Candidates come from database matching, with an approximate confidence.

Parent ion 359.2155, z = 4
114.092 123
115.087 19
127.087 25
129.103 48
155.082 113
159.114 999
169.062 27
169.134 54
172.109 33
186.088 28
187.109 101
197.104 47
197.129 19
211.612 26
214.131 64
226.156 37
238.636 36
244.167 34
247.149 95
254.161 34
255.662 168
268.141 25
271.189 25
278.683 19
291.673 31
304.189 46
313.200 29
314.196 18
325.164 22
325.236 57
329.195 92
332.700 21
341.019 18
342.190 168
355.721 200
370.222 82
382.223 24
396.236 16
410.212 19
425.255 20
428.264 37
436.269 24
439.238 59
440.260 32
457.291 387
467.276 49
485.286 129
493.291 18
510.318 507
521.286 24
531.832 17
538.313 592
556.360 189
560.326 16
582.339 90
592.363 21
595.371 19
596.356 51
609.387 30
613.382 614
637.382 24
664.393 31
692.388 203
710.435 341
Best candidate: SVGQRPVPGVGRPK
Match probability: 0.99
Formula: C62H108N22O17; Monoisotopic mass: 1432.8263 Da; Error: +4.6 ppm; From protein: Unconventional myosin-If (MYO1F, O00160); Protein positions: 1023-1036; Taxon: Homo sapiens; Measured neutral mass: 1432.833 Da; Order not fixed by the main ion series: S1-V2, G3-Q4, R5-V7, G11-R12, P13-K14
Peak annotations: 127.087 int. PG-CO | 129.103 y1-H2O | 155.082 int. PG | 159.114 a2 | 169.134 int. PV-CO | 186.088 int. GQ | 187.109 b2 | 197.129 int. PV | 214.131 int. GR | 226.156 y2-H2O | 244.167 y2 | 254.161 int. RP | 278.683 y5++ | 313.200 int. VGR | 342.190 int. GQR | 355.721 y7++ | 370.222 int. GVGR | 382.223 int. QRP | 440.260 y4-NH3 | 457.291 y4 | 467.276 int. PGVGR | 531.832 y10++ | 556.360 y5 | 596.356 y6-NH3 | 613.382 y6 | 710.435 y7

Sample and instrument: Organism(s): Homo sapiens. The peptides result from digestion with trypsin. Fragment ions were generated by HCD.